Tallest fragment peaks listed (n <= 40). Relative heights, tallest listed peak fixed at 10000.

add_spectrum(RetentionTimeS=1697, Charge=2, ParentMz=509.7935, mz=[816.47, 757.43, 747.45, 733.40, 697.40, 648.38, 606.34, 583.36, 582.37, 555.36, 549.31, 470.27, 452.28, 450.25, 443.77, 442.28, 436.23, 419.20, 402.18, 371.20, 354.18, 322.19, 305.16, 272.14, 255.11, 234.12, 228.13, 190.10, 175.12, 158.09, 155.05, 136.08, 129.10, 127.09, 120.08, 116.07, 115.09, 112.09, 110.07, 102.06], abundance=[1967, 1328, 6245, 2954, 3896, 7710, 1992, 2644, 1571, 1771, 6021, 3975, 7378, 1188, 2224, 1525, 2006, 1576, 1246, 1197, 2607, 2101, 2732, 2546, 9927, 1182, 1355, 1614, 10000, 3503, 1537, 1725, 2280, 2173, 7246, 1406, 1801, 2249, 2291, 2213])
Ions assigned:
mz,ion
175.12,y1 +R
322.19,y2 +F
436.23,y3 +N
549.31,y4 +L
648.38,y5 +V
747.45,y6 +V
452.28,y7^2 +R
272.14,b2 +DR
371.20,b3 +V
470.27,b4 +V
583.36,b5 +L
697.40,b6 +N
158.09,y1-NH3
305.16,y2-NH3
419.20,y3-NH3
443.77,y7-NH3^2
255.11,b2-NH3
354.18,b3-NH3
442.28,a4
555.36,a5
228.13,int. LN
112.09,Imm-R-NH3
120.08,Imm-F
Putative peptide: DRVVLNFR (confidence 0.99)
Modifications: none
Formula: C45H75N15O12
Mass error: +0.5 ppm
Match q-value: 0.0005
Protein match: protein-glutamine gamma-glutamyltransferase (O3P69_015979, A0AAW0T978)
Location: 98-105
Order not fixed by the main ion series: none

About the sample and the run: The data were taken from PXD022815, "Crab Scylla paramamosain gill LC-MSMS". The material is from Scylla paramamosain. Proteolysis: trypsin. Instrument used: Orbitrap Fusion Lumos. Fragmentation used: HCD.